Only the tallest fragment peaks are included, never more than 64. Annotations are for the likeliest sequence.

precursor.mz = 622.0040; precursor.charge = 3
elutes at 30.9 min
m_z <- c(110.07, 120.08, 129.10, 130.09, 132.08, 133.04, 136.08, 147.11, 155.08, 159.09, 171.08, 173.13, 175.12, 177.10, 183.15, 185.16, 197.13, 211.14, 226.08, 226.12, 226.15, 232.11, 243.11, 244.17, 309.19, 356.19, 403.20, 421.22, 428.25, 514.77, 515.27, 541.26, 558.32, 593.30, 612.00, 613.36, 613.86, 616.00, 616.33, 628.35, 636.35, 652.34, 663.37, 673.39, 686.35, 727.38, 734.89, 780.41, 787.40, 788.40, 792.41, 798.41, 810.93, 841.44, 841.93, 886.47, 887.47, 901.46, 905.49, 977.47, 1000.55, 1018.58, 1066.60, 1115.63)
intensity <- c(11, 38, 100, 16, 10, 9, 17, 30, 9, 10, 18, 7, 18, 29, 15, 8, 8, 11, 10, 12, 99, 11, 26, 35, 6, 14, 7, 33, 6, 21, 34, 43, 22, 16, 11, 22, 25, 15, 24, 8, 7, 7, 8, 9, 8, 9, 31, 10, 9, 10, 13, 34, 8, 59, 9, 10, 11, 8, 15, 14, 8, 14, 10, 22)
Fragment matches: 120.08 [Imm-F]; 129.10 [y1-H2O]; 130.09 [y1-NH3]; 147.11 [y1]; 171.08 [b2]; 226.15 [y2-H2O]; 244.17 [y2]; 403.20 [int PFSA]; 421.22 [y8++]; 428.25 [y4]; 616.00 [p-H2O+++]; 616.33 [y6]; 628.35 [int PKPFSA]; 727.38 [b7]; 734.89 [y14++]; 780.41 [b8-H2O]; 798.41 [b8]; 810.93 [b16++]; 841.44 [y8]; 1066.60 [y10]
Best match: [+26.0157]-SGPKPFSAPKPQTSPSPK
Confidence: 0.80
Alternative assignments: nothing close
Neutral mass: 1862.990 Da

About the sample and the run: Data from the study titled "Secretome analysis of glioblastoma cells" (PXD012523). Species sampled: Homo sapiens. Digestion of the proteins employed trypsin. The measurements used Q Exactive as the mass spectrometer and HCD for fragmentation.